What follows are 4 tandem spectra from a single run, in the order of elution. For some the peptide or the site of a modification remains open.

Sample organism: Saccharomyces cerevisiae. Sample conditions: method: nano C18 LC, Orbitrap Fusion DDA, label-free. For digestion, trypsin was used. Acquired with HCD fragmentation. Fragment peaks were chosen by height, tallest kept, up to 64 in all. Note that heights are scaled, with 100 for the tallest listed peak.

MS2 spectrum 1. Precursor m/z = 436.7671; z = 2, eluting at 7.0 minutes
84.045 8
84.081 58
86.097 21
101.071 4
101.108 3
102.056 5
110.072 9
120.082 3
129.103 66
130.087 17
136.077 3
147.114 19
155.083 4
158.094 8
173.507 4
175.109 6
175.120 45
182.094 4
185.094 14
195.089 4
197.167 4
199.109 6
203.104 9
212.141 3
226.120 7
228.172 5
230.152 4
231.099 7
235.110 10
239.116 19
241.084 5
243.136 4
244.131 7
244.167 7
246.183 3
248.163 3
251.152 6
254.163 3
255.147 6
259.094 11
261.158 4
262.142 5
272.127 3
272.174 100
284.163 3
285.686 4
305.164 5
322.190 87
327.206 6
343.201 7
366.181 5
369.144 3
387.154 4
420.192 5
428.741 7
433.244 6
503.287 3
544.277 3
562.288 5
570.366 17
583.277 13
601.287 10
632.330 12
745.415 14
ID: TTVPTKPK picked at isotope +1 [50%] / another sequence or form [50%]
Measured neutral mass: 871.520 Da (M+1 peak)
Identified fragments:
| m/z | ion |
|---|---|
| 84.081 | imm(K-17) |
| 101.108 | imm(K) |
| 129.103 | y1-18 |
| 130.087 | y1-17 |
| 147.114 | y1 |
| 175.109 | a2 |
| 185.094 | b2-18 |
| 203.104 | b2 |
| 244.167 | y2 |
| 284.163 | b3-18 |
| 285.686 | y5(2+) |
| 570.366 | y5 |

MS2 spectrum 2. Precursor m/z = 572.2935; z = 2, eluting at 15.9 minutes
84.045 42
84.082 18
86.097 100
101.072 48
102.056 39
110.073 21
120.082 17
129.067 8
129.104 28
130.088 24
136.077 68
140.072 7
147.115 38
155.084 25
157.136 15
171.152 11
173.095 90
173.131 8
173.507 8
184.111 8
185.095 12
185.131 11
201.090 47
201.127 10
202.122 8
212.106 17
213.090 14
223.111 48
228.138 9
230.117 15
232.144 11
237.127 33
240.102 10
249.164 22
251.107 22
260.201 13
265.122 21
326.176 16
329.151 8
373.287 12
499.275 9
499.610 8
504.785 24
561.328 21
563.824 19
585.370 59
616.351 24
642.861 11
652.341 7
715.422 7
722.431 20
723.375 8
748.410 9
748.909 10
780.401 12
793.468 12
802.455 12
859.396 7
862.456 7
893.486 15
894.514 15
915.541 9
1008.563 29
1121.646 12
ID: SYLQDNYLK [75%] / another sequence or form [25%]
Measured neutral mass: 1142.572 Da
Identified fragments:
| m/z | ion |
|---|---|
| 84.045 | imm(Q-17) |
| 84.082 | imm(K-17) |
| 86.097 | imm(L/I) |
| 101.072 | imm(Q) |
| 129.104 | y1-18 |
| 130.088 | y1-17 |
| 136.077 | imm(Y) |
| 147.115 | y1 |
| 223.111 | a2 |
| 251.107 | b2 |
| 260.201 | y2 |
| 652.341 | y5 |
| 780.401 | y6 |
| 893.486 | y7 |

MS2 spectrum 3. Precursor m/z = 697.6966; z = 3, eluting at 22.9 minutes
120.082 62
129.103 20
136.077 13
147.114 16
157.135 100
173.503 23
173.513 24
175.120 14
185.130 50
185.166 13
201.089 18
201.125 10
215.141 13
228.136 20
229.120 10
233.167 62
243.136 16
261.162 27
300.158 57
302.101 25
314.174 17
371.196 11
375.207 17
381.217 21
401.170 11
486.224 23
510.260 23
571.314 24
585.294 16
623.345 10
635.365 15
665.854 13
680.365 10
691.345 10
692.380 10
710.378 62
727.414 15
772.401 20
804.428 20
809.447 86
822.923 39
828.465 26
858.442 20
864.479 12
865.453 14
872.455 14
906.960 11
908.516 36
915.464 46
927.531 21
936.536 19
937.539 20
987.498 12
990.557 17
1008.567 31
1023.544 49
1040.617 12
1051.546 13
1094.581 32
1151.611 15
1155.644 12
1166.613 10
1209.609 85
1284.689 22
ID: LFNATC[Carbamidomethyl]VEDLVTRPPTEK picked at isotope +1 [99%]
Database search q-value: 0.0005; Protein match: Thiamine thiazole synthase (THI4, P32318); Measured neutral mass: 2090.068 Da (M+1 peak); Order not fixed by the main ion series: L1-F2, P14-E17
Identified fragments:
| m/z | ion |
|---|---|
| 120.082 | imm(F) |
| 129.103 | y1-18 |
| 147.114 | y1 |
| 229.120 | y4-17(2+) |
| 233.167 | a2 |
| 261.162 | b2 |
| 375.207 | b3 |
| 571.314 | y5 |
| 692.380 | y12(2+) |
| 727.414 | y6 |
| 772.401 | y13(2+) |
| 822.923 | y14(2+) |
| 828.465 | y7 |
| 858.442 | y15(2+) |
| 915.464 | y16(2+) |
| 927.531 | y8 |
| 1040.617 | y9 |
| 1155.644 | y10 |
| 1284.689 | y11 |

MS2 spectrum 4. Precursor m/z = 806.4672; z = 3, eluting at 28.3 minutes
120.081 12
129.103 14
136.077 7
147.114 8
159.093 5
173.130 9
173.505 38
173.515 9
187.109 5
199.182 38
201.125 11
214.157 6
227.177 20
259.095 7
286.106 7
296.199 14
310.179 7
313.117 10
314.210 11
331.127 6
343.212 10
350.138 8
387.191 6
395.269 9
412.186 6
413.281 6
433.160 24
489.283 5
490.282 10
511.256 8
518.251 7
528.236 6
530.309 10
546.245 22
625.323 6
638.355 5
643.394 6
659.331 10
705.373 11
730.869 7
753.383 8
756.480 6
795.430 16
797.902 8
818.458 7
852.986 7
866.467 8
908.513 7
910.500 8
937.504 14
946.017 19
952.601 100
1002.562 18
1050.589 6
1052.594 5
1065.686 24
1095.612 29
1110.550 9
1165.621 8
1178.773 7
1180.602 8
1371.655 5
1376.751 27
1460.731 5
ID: LISVLADSLKPNGSLIGLSDIYK picked at isotope +1 [99%]
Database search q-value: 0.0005; Protein match: Fe-S cluster assembly protein DRE2 (DRE2, P36152); Measured neutral mass: 2416.380 Da (M+1 peak); Order not fixed by the main ion series: S8-K10, P11-L15, G17-L18, S19-I21
Identified fragments:
| m/z | ion |
|---|---|
| 129.103 | y1-18 |
| 136.077 | imm(Y) |
| 147.114 | y1 |
| 199.182 | a2 |
| 227.177 | b2 |
| 296.199 | b3-18 |
| 310.179 | y2 |
| 314.210 | b3 |
| 387.191 | int LADS |
| 395.269 | b4-18 |
| 413.281 | b4 |
| 625.323 | y5 |
| 795.430 | y7 |
| 852.986 | y16(2+) |
| 908.513 | y8 |
| 910.500 | y17(2+) |
| 937.504 | y18-17(2+) |
| 946.017 | y18(2+) |
| 1002.562 | y19(2+) |
| 1095.612 | y21(2+) |
| 1376.751 | y13 |